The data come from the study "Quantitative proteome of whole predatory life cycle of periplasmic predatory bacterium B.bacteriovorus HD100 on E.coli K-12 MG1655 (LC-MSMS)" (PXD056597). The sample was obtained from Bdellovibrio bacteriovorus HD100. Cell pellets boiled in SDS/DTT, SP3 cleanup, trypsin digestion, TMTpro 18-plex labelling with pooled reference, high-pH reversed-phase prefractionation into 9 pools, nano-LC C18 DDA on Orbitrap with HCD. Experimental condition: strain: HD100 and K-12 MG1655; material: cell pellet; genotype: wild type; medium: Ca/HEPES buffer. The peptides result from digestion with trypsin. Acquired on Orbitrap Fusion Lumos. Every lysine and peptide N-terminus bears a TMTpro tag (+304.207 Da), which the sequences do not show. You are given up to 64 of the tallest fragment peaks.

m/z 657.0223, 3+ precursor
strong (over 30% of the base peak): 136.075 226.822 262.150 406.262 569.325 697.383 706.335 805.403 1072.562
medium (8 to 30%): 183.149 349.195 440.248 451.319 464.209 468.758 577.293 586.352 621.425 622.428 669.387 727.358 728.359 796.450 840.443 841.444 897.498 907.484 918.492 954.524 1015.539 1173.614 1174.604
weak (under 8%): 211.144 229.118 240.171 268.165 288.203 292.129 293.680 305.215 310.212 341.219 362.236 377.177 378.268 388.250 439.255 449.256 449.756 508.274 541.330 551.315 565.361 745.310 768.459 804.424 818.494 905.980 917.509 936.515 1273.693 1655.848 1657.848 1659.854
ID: TYQVTGPIVELSDSR (99%)
PTMs: only the fixed ones
Molecular formula: C80[13C]7H142N20[15N]2O29
Explained intensity: 68%
Residues whose order the peaks leave open: S14-R15
Assignments: Imm-Y = 136.075, internal PI-CO = 183.149, internal PI = 211.144, internal VE = 229.118, y2 = 262.150, internal GPI = 268.165, internal YQ = 292.129, whole tag = 305.215, internal PIV = 310.212, y3 = 377.177, a1 = 378.268, b1 = 406.262, internal PIVE = 439.255, y4 = 464.209, y9 2+ = 508.274, a2 = 541.330, b2-H2O = 551.315, b2 = 569.325, y5 = 577.293, a3 = 669.387, b3 = 697.383, y6 = 706.335, a4 = 768.459, b4 = 796.450, y7 = 805.403, b5 = 897.498, y8 = 918.492, b6-H2O = 936.515, b6 = 954.524, y9 = 1015.539, y10 = 1072.562, y11 = 1173.614